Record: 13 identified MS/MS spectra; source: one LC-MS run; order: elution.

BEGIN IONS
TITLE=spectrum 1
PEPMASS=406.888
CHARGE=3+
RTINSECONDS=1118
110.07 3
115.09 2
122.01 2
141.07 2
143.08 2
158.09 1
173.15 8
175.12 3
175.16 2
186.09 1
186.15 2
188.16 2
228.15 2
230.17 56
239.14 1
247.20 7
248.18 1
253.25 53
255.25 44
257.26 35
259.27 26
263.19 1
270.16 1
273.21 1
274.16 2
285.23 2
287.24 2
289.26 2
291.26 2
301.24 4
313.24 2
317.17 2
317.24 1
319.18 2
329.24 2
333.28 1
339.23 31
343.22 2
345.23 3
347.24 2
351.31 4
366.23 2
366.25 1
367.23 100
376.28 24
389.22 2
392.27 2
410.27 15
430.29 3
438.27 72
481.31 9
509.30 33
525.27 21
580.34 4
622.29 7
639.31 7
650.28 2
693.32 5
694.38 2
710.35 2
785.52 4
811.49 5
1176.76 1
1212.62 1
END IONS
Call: [+229.1629]-HAAANC[+45.9877]K[+229.1629]
Confidence: probable
Neutral mass: 1217.642 Da
Explained peaks:
110.07 immonium H
115.09 internal-AA-CO
143.08 internal-AA
186.09 internal-AN
230.17 cleaved tag
339.23 a1
367.23 b1
376.28 y1
410.27 a2
438.27 b2
481.31 a3
509.30 b3
525.27 y2
580.34 b4
622.29 y3-NH3
639.31 y3
693.32 y4-NH3
694.38 b5
710.35 y4

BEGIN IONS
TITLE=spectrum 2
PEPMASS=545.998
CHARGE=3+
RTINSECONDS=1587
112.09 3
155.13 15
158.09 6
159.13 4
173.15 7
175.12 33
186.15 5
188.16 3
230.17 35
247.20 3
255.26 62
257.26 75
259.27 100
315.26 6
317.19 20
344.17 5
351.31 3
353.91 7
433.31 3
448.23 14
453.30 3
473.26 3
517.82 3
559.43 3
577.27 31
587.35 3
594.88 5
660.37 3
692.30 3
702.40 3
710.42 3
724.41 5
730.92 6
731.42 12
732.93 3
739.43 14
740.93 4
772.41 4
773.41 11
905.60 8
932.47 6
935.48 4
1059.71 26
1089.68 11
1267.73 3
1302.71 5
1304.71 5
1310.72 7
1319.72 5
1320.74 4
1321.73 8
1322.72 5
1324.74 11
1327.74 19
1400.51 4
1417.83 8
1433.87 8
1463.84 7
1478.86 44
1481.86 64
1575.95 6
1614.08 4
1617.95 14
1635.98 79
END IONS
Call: (+229.16)-K(+229.16)K(+229.16)DESWR
Confidence: probable
Theoretical neutral mass: 1634.9713 Da; Explained intensity: 27%; Backbone bonds with an ion: 4 of 6; Neutral mass: 1634.972 Da
Explained peaks:
112.09 immonium R-NH3
158.09 y1-NH3
175.12 y1
230.17 cleaved tag
344.17 y2-NH3
448.23 y3
559.43 a1
577.27 y4
594.88 b4^2+
692.30 y5
1059.71 b3
1635.98 precursor

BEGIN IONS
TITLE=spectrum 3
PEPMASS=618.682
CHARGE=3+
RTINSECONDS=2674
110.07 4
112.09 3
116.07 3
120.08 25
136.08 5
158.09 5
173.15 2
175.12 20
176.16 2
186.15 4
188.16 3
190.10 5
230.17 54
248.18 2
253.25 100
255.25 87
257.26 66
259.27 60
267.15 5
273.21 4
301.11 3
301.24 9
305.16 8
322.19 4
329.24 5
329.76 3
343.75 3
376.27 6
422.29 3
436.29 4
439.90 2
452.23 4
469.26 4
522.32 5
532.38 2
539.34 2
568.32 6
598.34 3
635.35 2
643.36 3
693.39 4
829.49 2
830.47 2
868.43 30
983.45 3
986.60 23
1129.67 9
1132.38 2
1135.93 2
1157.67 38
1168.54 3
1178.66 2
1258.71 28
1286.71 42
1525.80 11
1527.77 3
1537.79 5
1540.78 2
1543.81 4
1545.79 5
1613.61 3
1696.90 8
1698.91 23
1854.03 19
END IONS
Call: (+229.16)-VK(+229.16)GQDGNEVFFR
Confidence: secure
Theoretical neutral mass: 1853.0201 Da; Explained intensity: 46%; Backbone bonds with an ion: 10 of 11; Neutral mass: 1853.024 Da
Explained peaks:
112.09 immonium R-NH3
120.08 immonium F
158.09 y1-NH3
175.12 y1
230.17 cleaved tag
301.11 internal-GQD
301.24 a1
305.16 y2-NH3
322.19 y2
329.24 b1
343.75 b2^2+
436.29 b4^2+
452.23 y3-NH3
469.26 y3
522.32 b6^2+
568.32 y4
635.35 b8-NH3^2+
693.39 b9^2+
868.43 y7
986.60 b5
1129.67 a7
1157.67 b7
1168.54 y10
1258.71 a8
1286.71 b8
1525.80 y11
1854.03 precursor

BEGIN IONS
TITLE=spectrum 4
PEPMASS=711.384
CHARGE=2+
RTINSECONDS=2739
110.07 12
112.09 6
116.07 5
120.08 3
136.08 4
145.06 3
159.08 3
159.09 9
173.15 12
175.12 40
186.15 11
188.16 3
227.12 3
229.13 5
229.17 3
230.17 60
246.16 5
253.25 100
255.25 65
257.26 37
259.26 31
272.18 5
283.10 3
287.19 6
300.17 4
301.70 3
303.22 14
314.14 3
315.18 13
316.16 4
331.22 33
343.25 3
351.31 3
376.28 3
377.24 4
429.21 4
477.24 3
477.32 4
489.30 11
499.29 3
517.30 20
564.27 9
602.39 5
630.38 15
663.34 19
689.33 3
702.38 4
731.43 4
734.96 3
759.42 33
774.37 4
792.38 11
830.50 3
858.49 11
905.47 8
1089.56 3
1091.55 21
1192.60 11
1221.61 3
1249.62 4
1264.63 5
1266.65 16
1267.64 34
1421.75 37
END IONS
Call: (+229.16)-TWIEVSGSSAR
Confidence: secure
Theoretical neutral mass: 1420.7513 Da; Explained intensity: 50%; Backbone bonds with an ion: 8 of 10; Neutral mass: 1420.753 Da
Explained peaks:
112.09 immonium R-NH3
159.09 immonium W
175.12 y1
229.13 y2-NH3
230.17 cleaved tag
246.16 y2
303.22 a1
315.18 y3-H2O
316.16 y3-NH3
331.22 b1
429.21 internal-WIE
477.24 y5
489.30 a2
499.29 b2-H2O
517.30 b2
564.27 y6
602.39 a3
630.38 b3
663.34 y7
702.38 precursor-H2O^2+
731.43 a4
759.42 b4
774.37 y8-H2O
792.38 y8
858.49 b5
905.47 y9
1091.55 y10
1421.75 precursor

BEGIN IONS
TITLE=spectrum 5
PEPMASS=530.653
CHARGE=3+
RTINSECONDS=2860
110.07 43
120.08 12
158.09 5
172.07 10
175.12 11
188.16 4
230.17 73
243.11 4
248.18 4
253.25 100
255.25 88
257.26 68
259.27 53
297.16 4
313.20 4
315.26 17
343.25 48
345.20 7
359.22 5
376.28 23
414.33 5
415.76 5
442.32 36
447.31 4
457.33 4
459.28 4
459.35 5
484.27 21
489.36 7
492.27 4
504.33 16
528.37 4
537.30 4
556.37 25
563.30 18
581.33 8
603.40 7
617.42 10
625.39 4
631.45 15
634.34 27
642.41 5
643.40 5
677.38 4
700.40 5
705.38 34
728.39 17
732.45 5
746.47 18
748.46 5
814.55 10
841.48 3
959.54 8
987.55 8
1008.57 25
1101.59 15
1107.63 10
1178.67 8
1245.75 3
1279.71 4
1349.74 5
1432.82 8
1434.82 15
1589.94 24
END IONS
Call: (+229.16)-DRPFLENLK(+229.16)
Confidence: probable
Theoretical neutral mass: 1588.9343 Da; Explained intensity: 23%; Backbone bonds with an ion: 5 of 8; Neutral mass: 1588.937 Da
Explained peaks:
120.08 immonium F
230.17 cleaved tag
345.20 b1
376.28 y1
484.27 b2-NH3
489.36 y2
581.33 b3-NH3
603.40 y3
728.39 b4-NH3
732.45 y4
841.48 b5-NH3
959.54 a6
987.55 b6
1101.59 b7
1245.75 y8
1589.94 precursor
Probably co-isolated: (+229.16)-IVNSQGNAVFDDK(+229.16)VR (4+, m/z 530.80): y1 175.12, b2 442.32, b3 556.37, y3 631.45, b4 643.40, y4 746.47, y6 1008.57, y7 1107.63, y8 1178.67, y10 1349.74

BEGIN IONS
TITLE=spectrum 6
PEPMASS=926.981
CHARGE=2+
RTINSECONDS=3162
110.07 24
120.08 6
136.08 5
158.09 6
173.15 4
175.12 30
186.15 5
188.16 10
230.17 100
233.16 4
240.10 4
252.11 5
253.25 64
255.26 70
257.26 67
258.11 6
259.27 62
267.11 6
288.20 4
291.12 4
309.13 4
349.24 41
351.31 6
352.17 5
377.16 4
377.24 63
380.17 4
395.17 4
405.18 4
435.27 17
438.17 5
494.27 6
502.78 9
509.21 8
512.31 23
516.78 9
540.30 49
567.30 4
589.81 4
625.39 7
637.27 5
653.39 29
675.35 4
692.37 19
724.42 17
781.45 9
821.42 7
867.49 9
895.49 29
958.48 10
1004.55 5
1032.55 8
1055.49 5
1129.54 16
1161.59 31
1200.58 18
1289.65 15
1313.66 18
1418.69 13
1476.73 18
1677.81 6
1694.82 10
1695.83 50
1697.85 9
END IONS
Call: (+229.16)-FYLAGNHEQEFLR
Confidence: secure
Theoretical neutral mass: 1851.9471 Da; Explained intensity: 64%; Backbone bonds with an ion: 12 of 12; Neutral mass: 1851.947 Da
Explained peaks:
110.07 immonium H
120.08 immonium F
136.08 immonium Y
158.09 y1-NH3
175.12 y1
230.17 cleaved tag
240.10 internal-EQ-H2O
252.11 internal-NH
258.11 internal-EQ
267.11 internal-HE
288.20 y2
309.13 internal-GNH
349.24 a1
377.16 internal-HEQ-H2O
377.24 b1
380.17 internal-AGNH
395.17 internal-HEQ
405.18 internal-QEF
435.27 y3
438.17 internal-GNHE
509.21 internal-NHEQ
512.31 a2
516.78 b7^2+
540.30 b2
625.39 a3
653.39 b3
675.35 y5-NH3
692.37 y5
724.42 b4
781.45 b5
821.42 y6
867.49 a6
895.49 b6
958.48 y7
1004.55 a7
1032.55 b7
1055.49 y8-NH3
1129.54 y9
1161.59 b8
1200.58 y10
1289.65 b9
1313.66 y11
1418.69 b10
1476.73 y12

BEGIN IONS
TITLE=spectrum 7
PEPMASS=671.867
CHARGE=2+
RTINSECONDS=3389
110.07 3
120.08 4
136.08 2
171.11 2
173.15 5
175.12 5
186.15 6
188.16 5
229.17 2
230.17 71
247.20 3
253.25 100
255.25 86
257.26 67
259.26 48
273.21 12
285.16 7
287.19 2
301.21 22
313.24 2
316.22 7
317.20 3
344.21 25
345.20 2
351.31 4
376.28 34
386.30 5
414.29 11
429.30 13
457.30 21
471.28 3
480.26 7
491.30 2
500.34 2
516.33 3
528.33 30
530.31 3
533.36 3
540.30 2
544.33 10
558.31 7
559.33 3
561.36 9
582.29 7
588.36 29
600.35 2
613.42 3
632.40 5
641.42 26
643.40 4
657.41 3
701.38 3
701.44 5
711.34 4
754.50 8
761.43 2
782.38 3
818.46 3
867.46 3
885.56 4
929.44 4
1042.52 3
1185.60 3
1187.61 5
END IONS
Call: [+229.1629]-AIFAEGC[+45.9877]K[+229.1629]
Confidence: probable
Neutral mass: 1341.719 Da
Explained peaks:
120.08 immonium F
230.17 cleaved tag
273.21 a1
301.21 b1
376.28 y1
386.30 a2
414.29 b2
533.36 a3
561.36 b3
582.29 y3
632.40 b4
711.34 y4
761.43 b5
782.38 y5
818.46 b6
929.44 y6
1042.52 y7

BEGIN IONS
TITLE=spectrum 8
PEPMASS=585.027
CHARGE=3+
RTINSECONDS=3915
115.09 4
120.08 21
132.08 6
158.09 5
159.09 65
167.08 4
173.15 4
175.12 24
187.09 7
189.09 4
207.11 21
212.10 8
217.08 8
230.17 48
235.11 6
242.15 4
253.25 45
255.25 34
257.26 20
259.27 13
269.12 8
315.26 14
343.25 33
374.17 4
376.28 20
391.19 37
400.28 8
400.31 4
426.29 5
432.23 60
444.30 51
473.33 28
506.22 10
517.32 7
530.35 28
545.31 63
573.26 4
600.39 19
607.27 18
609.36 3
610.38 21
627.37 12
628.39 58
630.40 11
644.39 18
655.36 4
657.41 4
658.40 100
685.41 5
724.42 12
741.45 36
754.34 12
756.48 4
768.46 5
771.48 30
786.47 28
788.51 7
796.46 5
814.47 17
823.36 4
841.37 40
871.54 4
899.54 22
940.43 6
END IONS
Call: (+229.16)-SDILIQIPNGPK(+229.16)
Confidence: secure
Theoretical neutral mass: 1752.0551 Da; Explained intensity: 41%; Backbone bonds with an ion: 10 of 11; Neutral mass: 1752.059 Da
Explained peaks:
230.17 cleaved tag
269.12 internal-PNG
376.28 y1
432.23 b2
473.33 y2
517.32 a3
530.35 y3
545.31 b3
627.37 y4-NH3
630.40 a4
644.39 y4
658.40 b4
724.42 y5-NH3
741.45 y5
771.48 b5
871.54 a6
899.54 b6
Probably co-isolated: (+229.16)-ITPSWVSFTDSER (3+, m/z 585.31): y1 175.12, y3 391.19, b2 444.30, y4 506.22, y5 607.27, b4 628.39, y6 754.34, b5 814.47, y7 841.37, y8 940.43

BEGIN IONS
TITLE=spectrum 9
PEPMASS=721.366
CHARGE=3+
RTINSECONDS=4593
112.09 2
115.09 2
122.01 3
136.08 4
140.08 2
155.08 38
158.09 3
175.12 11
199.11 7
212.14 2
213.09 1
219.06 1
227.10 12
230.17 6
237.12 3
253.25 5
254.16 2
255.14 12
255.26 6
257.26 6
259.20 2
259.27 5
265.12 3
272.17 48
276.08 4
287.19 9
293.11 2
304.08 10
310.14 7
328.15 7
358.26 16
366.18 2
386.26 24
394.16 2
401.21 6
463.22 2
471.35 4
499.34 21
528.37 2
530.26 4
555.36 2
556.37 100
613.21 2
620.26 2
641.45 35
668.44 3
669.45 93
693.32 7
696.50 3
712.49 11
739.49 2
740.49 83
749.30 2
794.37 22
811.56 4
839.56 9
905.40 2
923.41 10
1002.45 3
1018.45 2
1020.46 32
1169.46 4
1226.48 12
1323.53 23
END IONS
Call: [+229.1629]-GVLGLAVPGC[+45.9877]PETYEEPR
Confidence: probable
Neutral mass: 2161.076 Da
Explained peaks:
112.09 immonium R-NH3
136.08 immonium Y
155.08 internal-PG
158.09 y1-NH3
175.12 y1
199.11 internal-PE-CO
227.10 internal-PE
230.17 cleaved tag
237.12 internal-TY-CO
254.16 y2-H2O
255.14 y2-NH3
259.20 a1
265.12 internal-TY
272.17 y2
287.19 b1
293.11 internal-YE
304.08 internal-PGC[+45.9877]
310.14 internal-PET-H2O
328.15 internal-PET
358.26 a2
386.26 b2
394.16 internal-ETY
401.21 y3
471.35 a3
499.34 b3
528.37 a4
530.26 y4
556.37 b4
620.26 internal-PETYE
641.45 a5
669.45 b5
693.32 y5
712.49 a6
740.49 b6
749.30 internal-PETYEE
794.37 y6
811.56 a7
839.56 b7
905.40 y7-H2O
923.41 y7
1002.45 y8-H2O
1020.46 y8
1169.46 y9
1226.48 y10
1323.53 y11

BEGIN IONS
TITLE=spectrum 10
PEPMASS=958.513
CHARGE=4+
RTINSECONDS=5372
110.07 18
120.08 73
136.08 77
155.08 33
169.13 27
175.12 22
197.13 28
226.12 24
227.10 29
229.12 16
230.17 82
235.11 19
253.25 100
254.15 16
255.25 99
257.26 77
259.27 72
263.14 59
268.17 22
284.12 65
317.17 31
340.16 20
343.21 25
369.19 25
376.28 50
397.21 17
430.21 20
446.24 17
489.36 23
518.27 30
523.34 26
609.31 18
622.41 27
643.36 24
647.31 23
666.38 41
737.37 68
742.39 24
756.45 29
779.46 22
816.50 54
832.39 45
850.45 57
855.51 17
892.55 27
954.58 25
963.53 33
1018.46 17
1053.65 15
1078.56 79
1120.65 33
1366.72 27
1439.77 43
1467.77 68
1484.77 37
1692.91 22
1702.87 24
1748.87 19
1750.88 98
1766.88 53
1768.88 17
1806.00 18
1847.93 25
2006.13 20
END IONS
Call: (+229.16)-TDYQLIDISEDGFVSLLTENGNTK(+229.16)DDLK(+229.16)
Confidence: probable
Theoretical neutral mass: 3830.0082 Da; Explained intensity: 28%; Backbone bonds with an ion: 11 of 27; Neutral mass: 3830.023 Da
Explained peaks:
120.08 immonium F
136.08 immonium Y
230.17 cleaved tag
376.28 y1
446.24 b2
489.36 y2
609.31 b3
666.38 y8-NH3^2+
737.37 b4
850.45 b5
963.53 b6
1078.56 b7
1692.91 y11
1806.00 y12
2006.13 y14

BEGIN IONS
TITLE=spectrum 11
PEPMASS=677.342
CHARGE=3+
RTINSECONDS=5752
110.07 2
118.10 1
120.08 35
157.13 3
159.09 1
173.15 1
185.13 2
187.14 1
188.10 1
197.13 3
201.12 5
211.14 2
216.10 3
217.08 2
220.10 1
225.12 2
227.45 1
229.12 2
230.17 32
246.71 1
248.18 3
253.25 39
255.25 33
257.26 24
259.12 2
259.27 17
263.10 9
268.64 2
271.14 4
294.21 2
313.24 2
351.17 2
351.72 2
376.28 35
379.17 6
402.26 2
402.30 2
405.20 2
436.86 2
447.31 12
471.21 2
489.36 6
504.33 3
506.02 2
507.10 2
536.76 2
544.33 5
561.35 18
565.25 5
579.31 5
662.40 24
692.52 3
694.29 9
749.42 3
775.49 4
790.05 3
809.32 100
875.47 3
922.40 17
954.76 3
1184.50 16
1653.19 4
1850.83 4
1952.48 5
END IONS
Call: [+229.1629]-C[+45.9877]WEDIFDAITNAK[+229.1629]
Confidence: probable
Neutral mass: 2029.004 Da
Explained peaks:
120.08 immonium F
157.13 internal-AI-CO
159.09 immonium W
185.13 internal-AI
188.10 internal-TN-CO
201.12 internal-DI-CO
216.10 internal-TN
229.12 internal-DI
230.17 cleaved tag
263.10 internal-FD
351.17 a1
376.28 y1
379.17 b1
447.31 y2
544.33 y3-NH3
561.35 y3
565.25 b2
662.40 y4
694.29 b3
775.49 y5
809.32 b4
922.40 b5
1184.50 b7

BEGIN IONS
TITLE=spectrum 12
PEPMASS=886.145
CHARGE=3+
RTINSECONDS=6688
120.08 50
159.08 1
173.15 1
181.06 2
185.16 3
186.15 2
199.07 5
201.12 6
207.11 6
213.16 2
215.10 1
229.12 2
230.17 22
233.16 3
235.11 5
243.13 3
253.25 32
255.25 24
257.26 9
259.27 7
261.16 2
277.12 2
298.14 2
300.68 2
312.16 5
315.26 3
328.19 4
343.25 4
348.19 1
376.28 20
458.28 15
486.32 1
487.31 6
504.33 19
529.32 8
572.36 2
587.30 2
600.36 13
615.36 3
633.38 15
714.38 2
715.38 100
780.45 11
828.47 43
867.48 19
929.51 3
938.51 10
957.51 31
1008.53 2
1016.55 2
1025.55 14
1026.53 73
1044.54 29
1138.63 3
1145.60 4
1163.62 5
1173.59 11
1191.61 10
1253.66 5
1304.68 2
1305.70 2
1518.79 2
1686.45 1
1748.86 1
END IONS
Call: (+229.16)-IDAADLESFLVDISASFEQK(+229.16)
Confidence: secure
Theoretical neutral mass: 2655.4049 Da; Explained intensity: 85%; Backbone bonds with an ion: 19 of 19; Neutral mass: 2655.413 Da
Explained peaks:
120.08 immonium F
159.08 internal-SA
185.16 internal-LV-CO
201.12 internal-IS
207.11 internal-SF-CO
213.16 internal-LV
215.10 internal-VD
229.12 internal-DL
230.17 cleaved tag
233.16 internal-FL-CO
235.11 internal-SF
243.13 internal-LE
261.16 internal-FL
277.12 internal-FE
315.26 a1
328.19 internal-LVD
343.25 b1
348.19 internal-SFL
376.28 y1
458.28 b2
486.32 y2-H2O
487.31 y2-NH3
504.33 y2
529.32 b3
572.36 a4
600.36 b4
615.36 y3-H2O
633.38 y3
715.38 b5
780.45 y4
828.47 b6
867.48 y5
929.51 a7
938.51 y6
957.51 b7
1008.53 y7-NH3
1016.55 a8
1025.55 y7
1026.53 b8-H2O
1044.54 b8
1138.63 y8
1163.62 a9
1173.59 b9-H2O
1191.61 b9
1253.66 y9
1304.68 b10
1518.79 b12

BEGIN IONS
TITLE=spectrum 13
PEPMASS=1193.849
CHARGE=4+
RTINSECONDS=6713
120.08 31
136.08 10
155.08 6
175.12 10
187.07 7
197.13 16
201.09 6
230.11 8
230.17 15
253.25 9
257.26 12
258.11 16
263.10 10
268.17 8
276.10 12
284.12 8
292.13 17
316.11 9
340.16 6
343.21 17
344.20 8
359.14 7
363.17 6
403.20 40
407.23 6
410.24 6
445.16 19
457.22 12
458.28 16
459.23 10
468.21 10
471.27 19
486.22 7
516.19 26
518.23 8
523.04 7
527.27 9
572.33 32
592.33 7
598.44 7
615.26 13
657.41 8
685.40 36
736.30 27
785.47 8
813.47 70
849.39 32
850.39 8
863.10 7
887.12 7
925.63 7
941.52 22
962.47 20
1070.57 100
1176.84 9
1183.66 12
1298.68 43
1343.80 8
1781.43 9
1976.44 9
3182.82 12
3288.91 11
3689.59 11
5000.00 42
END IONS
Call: (+229.16)-LDNLQQEIDFLTALYQAELSQM(+15.99)QTQISETNVILSMDNNR
Confidence: probable
Theoretical neutral mass: 4771.3524 Da; Explained intensity: 61%; Backbone bonds with an ion: 14 of 38; Neutral mass: 4771.367 Da
Explained peaks:
120.08 immonium F
136.08 immonium Y
175.12 y1
201.09 internal-AE
230.11 internal-QT
230.17 cleaved tag
258.11 internal-QE
263.10 internal-DF
276.10 internal-QM(+15.99)
292.13 internal-YQ
363.17 internal-YQA
403.20 y3
458.28 b2
486.22 internal-QEID
518.23 y4
572.33 b3
657.41 a4
685.40 b4
736.30 y6
785.47 a5
813.47 b5
849.39 y7
941.52 b6
962.47 y8
1070.57 b7
1183.66 b8
1298.68 b9

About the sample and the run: The sample comes from Lathyrus oleraceus subsp. oleraceus. Digestion protease: trypsin. The peptides were measured on Q Exactive.